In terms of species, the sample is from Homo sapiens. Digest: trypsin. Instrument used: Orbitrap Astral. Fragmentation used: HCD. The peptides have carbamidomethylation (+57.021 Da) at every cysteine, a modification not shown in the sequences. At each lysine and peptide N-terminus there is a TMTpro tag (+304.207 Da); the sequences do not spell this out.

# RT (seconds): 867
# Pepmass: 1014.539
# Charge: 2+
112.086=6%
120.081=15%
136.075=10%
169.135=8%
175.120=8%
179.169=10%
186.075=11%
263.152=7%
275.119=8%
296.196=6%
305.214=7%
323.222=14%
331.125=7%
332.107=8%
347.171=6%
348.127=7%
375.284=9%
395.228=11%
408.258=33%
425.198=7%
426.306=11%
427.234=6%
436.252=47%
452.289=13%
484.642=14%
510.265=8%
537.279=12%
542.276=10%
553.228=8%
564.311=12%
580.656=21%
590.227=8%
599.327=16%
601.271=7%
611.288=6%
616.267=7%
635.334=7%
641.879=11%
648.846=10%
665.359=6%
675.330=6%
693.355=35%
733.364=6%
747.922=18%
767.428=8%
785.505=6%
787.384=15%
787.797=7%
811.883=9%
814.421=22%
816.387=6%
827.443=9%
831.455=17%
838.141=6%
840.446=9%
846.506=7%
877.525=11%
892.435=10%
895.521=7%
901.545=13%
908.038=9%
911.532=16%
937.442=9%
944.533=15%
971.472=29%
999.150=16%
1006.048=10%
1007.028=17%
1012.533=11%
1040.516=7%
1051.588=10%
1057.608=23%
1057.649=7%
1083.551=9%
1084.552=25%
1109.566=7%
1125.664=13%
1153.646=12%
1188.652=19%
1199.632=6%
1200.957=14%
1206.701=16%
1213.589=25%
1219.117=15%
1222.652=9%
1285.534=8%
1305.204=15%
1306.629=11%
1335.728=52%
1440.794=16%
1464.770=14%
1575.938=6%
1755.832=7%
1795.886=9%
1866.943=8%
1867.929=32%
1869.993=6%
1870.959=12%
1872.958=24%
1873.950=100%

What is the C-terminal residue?
R (arginine).

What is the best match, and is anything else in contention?
1. MQEFMILPVGAANFR (0.99)

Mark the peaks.
175.12 y_1 | 635.33 y_6 | 831.46 y_8 | 944.53 y_9 | 1057.61 y_10 | 1188.65 y_11 | 1335.73 y_12 | 1464.77 y_13 | 436.25 b_1 | 564.31 b_2 | 693.36 b_3 | 971.47 b_5 | 1084.55 b_6 | 814.42 y_8-NH3 | 408.26 a_1 | 665.36 a_3 | 510.27 internal PVGAAN | 112.09 immonium R-NH3 | 120.08 immonium F | 305.21 tag ion